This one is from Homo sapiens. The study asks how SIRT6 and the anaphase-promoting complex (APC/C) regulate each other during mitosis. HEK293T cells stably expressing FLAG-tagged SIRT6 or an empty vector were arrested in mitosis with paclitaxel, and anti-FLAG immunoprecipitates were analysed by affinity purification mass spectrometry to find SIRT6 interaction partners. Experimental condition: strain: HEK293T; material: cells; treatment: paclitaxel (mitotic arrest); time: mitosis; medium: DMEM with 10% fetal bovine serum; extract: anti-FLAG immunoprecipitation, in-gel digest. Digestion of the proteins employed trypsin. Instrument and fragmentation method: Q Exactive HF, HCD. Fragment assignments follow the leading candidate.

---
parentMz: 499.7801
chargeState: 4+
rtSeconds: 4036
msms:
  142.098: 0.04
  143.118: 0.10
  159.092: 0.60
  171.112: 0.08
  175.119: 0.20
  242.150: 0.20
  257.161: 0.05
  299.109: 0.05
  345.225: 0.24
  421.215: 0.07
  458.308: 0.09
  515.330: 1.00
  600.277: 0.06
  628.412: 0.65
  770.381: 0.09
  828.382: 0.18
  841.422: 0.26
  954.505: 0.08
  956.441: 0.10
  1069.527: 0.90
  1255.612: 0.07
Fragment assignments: 175.119 y1 +R, 345.225 y3 +AV, 458.308 y4 +L, 515.330 y5 +G, 628.412 y6 +L, 242.150 b2 +IQ, 770.381 b6, 841.422 b7 +A, 421.215 b7^2, 954.505 b8 +I, 1069.527 b9 +D, 1255.612 b10 +W, 257.161 y2-NH3, 143.118 int. LG-CO, 171.112 int. LG, 159.092 imm. W
Proposed peptide: IQDRQEAIDWLLGLAVR - 99%
Mods: none; Formula: C89H146N26O26; Calculated mass: 1995.0902 Da; Precursor error: +0.6 ppm; Matched intensity: 92%; Backbone bonds with an ion: 11 of 16; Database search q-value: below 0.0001; Protein match: RNA transcription, translation and transport factor protein (RTRAF, Q9Y224); Location: 73-89; Organism: Homo sapiens; Neutral mass: 1995.091 Da; Order taken from the database: I1-Q2, D3-E6, A15-V16